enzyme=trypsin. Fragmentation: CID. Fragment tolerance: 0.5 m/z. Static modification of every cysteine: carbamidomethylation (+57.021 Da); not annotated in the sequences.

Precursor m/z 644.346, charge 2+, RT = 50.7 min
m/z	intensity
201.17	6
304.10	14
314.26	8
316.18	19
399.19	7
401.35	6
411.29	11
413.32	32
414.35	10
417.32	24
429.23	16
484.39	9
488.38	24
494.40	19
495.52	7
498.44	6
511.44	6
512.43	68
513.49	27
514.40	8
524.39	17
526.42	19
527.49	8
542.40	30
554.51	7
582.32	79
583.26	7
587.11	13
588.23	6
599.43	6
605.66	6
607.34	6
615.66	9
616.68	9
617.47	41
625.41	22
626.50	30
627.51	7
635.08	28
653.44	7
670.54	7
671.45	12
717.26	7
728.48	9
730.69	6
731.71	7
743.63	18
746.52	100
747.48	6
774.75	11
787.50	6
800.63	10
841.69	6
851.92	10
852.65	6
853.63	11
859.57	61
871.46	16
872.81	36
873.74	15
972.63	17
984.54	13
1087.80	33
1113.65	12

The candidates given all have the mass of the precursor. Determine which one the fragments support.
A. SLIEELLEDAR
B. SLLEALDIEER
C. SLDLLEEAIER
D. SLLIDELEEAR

C - SLDLLEEAIER. Matched fragment ions of the b and y series: 4 for A, 9 for B, 17 for C and 8 for D.

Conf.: 99%
Ions assigned: b2+ at 201.17, y2+ at 304.10, b3+ at 316.18, y3-H2O+ at 399.19, a4+ at 401.35, b4-H2O+ at 411.29, y3+ at 417.32, b4+ at 429.23, y4+ at 488.38, b5-H2O+ at 524.39, b5+ at 542.40, y5-H2O+ at 599.43, y5+ at 617.47, b6-H2O+ at 653.44, b6+ at 671.45, y6-H2O+ at 728.48, y6+ at 746.52, y6+ 13C at 747.48, b7+ at 800.63, y7-H2O+ at 841.69, b8-H2O+ at 853.63, y7+ at 859.57, b8+ at 871.46, y8+ at 972.63, b9+ at 984.54, y9+ at 1087.80, b10+ at 1113.65